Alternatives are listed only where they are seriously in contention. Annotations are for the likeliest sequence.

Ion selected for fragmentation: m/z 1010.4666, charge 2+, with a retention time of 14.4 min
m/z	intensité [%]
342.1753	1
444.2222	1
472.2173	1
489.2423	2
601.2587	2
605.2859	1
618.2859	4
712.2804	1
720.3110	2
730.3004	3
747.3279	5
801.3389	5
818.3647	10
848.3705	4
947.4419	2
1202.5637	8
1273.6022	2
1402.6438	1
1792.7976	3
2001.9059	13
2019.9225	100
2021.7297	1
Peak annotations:
ion	m/z
prec	2019.92
b7	818.36
y11	1202.56
b7-17	801.34
b6	747.33
y7	848.37
b5	618.29
b6-17	730.30
y16	1792.80
b5-17	601.26
y6	720.31
y12	1273.60
b4	489.24
y8	947.44
b4-17	472.22
y5	605.29
y13	1402.64
b3	342.18
Possible identities: {"QVNFEEAPSAVQDEETAR": "almost certain"}
Modifications: none
Elemental formula: C84H130N24O34
Intensity explained: 91%
Bond coverage: 10 of 17
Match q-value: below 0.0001
Protein match: DNA-directed RNA polymerase subunit alpha (rpoA, B2UL53)
Protein positions: 248-265
Stretches of unproven order: Q1-V2, P8-A10, E14-R18

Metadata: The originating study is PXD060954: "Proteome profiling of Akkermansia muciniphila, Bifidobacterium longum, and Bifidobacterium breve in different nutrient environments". This sample is of Akkermansia muciniphila ATCC BAA-835 origin. Sample details: strain: ATCC BAA-835; treatment: monoculture; medium: BHI base medium; material: cell pellet; time: 24 h. The enzyme used for digestion was trypsin. The instrument in this experiment was timsTOF Pro.